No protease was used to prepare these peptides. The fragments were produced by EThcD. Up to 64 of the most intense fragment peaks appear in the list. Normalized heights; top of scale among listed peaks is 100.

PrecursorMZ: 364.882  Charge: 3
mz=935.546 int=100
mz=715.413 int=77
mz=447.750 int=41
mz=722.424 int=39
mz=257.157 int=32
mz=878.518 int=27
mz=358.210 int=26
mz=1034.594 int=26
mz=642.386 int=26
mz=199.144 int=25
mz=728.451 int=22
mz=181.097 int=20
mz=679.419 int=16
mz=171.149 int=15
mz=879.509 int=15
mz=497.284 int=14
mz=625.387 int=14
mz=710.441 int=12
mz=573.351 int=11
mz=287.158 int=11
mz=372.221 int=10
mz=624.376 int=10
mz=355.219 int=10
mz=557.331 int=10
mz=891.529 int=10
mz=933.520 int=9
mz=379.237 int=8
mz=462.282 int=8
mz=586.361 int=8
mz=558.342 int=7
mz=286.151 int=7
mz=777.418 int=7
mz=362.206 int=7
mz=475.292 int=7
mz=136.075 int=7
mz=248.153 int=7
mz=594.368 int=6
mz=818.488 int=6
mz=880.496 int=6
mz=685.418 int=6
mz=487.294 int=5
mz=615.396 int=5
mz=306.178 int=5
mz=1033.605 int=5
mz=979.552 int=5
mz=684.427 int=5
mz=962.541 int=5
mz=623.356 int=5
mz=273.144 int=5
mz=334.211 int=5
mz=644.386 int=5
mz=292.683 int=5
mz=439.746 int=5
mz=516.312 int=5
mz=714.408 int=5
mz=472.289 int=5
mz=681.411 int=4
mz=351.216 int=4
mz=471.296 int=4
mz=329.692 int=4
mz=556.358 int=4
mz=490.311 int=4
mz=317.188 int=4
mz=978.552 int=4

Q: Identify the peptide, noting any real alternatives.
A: VVYFPVRGR (99%)

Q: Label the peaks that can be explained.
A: immonium Y = 136.075, a2 = 171.149, b2 = 199.144, y5(2+) = 292.683, a3 = 334.211, z6(2+) = 358.210, b3 = 362.206, z3 = 372.221, c3 = 379.237, z7(2+) = 439.746, y7(2+) = 447.750, z4 = 471.296, y8(2+) = 497.284, c5 = 623.356, y6-NH3 = 714.408, z6 = 715.413, c6 = 722.424, c7 = 878.518, c8 = 935.546, z8+H = 978.552